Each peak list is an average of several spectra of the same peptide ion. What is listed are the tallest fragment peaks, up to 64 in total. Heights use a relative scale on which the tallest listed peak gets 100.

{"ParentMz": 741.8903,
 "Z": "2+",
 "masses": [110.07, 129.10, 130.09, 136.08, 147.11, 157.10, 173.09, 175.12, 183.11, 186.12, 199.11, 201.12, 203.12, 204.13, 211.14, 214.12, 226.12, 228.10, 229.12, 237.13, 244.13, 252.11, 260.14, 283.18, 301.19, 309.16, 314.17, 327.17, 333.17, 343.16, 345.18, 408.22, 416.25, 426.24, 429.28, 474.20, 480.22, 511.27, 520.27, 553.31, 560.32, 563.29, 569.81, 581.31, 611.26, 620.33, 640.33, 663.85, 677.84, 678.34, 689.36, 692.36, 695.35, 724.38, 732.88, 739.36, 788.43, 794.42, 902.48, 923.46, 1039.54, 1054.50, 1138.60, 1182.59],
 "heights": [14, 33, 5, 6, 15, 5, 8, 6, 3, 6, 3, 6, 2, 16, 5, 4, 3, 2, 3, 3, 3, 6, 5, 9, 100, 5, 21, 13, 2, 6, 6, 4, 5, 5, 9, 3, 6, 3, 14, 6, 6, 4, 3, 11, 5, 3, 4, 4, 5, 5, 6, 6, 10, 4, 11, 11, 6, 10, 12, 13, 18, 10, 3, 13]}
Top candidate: VGSTVHNVEMKPGK, 99%
Modified residues: none
Intensity explained: 83%
Cleavages seen: 13 of 13
Species: Escherichia coli
Ions assigned: 110.07 is H immonium; 129.10 is a2; 130.09 is y1-17; 147.11 is y1; 157.10 is b2; 183.11 is int. TV-18; 186.12 is y2-18; 201.12 is int. TV; 204.13 is y2; 214.12 is int. NV; 226.12 is b3-18; 229.12 is int. VE; 237.13 is int. VH; 244.13 is b3; 252.11 is int. HN; 260.14 is int. MK; 283.18 is y3-18; 301.19 is y3; 327.17 is b4-18; 343.16 is int. NVE; 345.18 is b4; 426.24 is b5-18; 429.28 is y4; 474.20 is int. NVEM; 480.22 is int. HNVE; 511.27 is y9-18^2; 520.27 is y9^2; 553.31 is a6; 560.32 is y5; 563.29 is b6-18; 569.81 is y10^2; 581.31 is b6; 620.33 is y11^2; 640.33 is b12^2; 663.85 is y12^2; 689.36 is y6; 692.36 is y13^2; 695.35 is b7; 732.88 is p-18^2; 788.43 is y7; 794.42 is b8; 902.48 is y8; 923.46 is b9; 1039.54 is y9; 1054.50 is b10; 1138.60 is y10; 1182.59 is b11

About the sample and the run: Species sampled: Escherichia coli. The fragmentation method was HCD.